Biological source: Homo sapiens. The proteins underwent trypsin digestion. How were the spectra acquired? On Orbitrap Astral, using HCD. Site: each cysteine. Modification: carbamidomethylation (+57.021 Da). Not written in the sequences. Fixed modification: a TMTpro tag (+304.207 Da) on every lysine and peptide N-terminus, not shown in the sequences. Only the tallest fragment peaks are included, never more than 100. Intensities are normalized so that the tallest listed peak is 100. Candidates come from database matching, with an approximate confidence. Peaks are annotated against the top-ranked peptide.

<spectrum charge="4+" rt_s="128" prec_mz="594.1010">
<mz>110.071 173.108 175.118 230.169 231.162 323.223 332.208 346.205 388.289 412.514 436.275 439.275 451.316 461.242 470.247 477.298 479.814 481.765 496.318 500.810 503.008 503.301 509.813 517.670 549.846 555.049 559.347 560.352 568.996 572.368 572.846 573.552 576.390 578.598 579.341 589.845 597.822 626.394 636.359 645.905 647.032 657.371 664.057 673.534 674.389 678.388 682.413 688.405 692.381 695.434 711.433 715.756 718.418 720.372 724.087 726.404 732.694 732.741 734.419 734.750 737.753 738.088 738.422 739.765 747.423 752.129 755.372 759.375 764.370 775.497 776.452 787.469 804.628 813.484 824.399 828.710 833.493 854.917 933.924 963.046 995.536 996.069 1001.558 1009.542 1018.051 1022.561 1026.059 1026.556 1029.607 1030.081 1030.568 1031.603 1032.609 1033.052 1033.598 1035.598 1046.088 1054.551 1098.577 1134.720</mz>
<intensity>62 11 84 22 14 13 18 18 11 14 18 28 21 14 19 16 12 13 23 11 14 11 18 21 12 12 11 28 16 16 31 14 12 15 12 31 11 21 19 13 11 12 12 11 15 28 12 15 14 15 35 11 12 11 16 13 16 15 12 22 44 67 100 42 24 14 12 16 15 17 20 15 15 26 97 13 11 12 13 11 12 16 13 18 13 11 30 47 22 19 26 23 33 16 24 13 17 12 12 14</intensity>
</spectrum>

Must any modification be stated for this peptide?
No modification to report.

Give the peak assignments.
175.118 y1 +R | 470.247 y4 +SAH | 824.399 y7 +PQE | 678.388 y9(2+) +VK | 231.162 b1(2+) +R | 346.205 b3(2+) +TE | 509.813 b6(2+) +ITI | 559.347 b7(2+) +V | 775.497 b8(2+) +K | 1031.603 b13(2+) | 776.452 y11-H2O(2+) | 787.469 b4-NH3 | 500.810 b6-H2O(2+) | 589.845 prec-NH3(4+) | 110.071 immonium H

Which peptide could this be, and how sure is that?
RTEITIVKPQESAHR
Certainty: secure

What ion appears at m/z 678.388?
Peak m/z 678.388 -> y9(2+): the last 9 residues (VKPQESAHR), charge 2+.

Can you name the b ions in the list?
b1, b3, b6, b7, b8 and b13.

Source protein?
Septin-9 (SEPTIN9, Q9UHD8), residues 149 to 163.